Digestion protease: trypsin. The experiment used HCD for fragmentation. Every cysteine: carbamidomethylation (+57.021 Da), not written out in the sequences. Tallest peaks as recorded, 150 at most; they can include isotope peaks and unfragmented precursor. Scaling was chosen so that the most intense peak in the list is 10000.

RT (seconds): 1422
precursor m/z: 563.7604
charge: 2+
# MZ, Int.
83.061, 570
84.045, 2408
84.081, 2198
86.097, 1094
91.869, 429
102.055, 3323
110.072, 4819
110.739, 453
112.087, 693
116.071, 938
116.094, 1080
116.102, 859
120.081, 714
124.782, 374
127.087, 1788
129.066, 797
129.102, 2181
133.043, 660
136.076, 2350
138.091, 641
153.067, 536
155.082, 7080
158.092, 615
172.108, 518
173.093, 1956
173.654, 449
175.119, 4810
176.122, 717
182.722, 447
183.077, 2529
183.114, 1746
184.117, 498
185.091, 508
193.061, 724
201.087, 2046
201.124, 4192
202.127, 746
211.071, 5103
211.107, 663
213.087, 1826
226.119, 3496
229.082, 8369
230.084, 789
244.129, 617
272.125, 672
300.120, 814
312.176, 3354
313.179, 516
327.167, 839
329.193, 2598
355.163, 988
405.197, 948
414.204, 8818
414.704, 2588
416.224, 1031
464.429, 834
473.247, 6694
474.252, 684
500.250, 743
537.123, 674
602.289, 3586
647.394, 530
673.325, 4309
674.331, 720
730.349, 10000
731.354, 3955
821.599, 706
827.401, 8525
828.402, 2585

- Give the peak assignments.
  84.045: Imm-E-H2O, 102.055: Imm-E, 112.087: Imm-R-NH3, 127.087: PG-CO internal, 129.066: GA internal, 155.082: PG internal, 158.092: y1-NH3, 175.119: y1, 176.122: y1 iso1, 185.091: SP internal, 201.087: a2, 211.071: b2-H2O, 226.119: GAP internal, 229.082: b2, 230.084: b2 iso1, 272.125: a3, 300.120: b3, 329.193: y3, 355.163: PGAE internal, 405.197: y9-H2O++, 414.204: y9++, 414.704: y9++ iso1, 416.224: y4, 473.247: y5, 474.252: y5 iso1, 602.289: y6, 673.325: y7, 674.331: y7 iso1, 730.349: y8, 731.354: y8 iso1, 827.401: y9, 828.402: y9 iso1

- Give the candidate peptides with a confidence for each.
  (ac)-EGAPGAEGSPGR
Chance of being right: 0.99